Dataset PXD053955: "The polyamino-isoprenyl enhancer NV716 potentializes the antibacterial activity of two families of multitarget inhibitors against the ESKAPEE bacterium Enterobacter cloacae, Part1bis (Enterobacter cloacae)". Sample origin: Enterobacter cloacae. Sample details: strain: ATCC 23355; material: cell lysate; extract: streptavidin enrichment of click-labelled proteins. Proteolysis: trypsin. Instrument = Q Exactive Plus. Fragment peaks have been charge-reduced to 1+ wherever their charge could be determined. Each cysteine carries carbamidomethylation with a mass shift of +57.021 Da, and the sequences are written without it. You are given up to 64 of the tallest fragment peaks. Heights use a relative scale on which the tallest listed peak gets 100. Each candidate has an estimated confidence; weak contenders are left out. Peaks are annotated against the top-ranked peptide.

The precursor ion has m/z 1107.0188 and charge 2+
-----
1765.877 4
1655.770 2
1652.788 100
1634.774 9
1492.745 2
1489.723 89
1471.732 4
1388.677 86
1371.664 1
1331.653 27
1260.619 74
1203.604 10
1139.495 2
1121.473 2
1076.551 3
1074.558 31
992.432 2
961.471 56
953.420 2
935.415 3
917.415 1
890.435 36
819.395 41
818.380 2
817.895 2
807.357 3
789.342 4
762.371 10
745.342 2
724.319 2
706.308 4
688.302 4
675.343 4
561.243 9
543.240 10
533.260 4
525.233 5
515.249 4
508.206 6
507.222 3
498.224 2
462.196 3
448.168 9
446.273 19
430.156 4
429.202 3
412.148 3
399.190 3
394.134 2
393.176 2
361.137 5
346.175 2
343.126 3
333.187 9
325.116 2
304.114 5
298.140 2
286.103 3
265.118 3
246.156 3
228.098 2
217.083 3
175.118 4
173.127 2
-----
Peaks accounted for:
- 175.118: y1
- 246.156: y2
- 333.187: y3
- 446.273: y4
- 675.343: y6
- 762.371: y7
- 819.395: y8
- 890.435: y9
- 961.471: y10
- 1074.558: y11
- 1203.604: y12
- 1260.619: y13
- 1331.653: y14
- 1388.677: y15
- 1489.723: y16
- 1652.788: y17
- 1765.877: y18
- 361.137: b4
- 448.168: b5
- 561.243: b6
- 724.319: b7
- 953.420: b10
- 1139.495: b12
- 745.342: y7-NH3
- 1371.664: y15-NH3
- 1471.732: y16-H2O
- 1634.774: y17-H2O
- 817.895: y17-H2O 2+
- 818.380: y17-NH3 2+
- 228.098: b3-H2O
- 343.126: b4-H2O
- 430.156: b5-H2O
- 543.240: b6-H2O
- 706.308: b7-H2O
- 807.357: b8-H2O
- 935.415: b10-H2O
- 992.432: b11-H2O
- 1121.473: b12-H2O
- 533.260: a6
- 217.083: int. TD
- 265.118: int. YT
- 286.103: int. STD-H2O
- 304.114: int. STD
- 393.176: int. YTGA
Peptide candidates:
1) GSTDSIYTGAGEIAAGSNDLSAR: high, 99%
Mods: none
Formula: C90H145N27O38
Monoisotopic mass: 2212.0244 Da
Precursor error: -0.6 ppm
Intensity explained: 93%
Bond coverage: 18 of 22
Residues the ladder does not order: G1-D4, N18-D19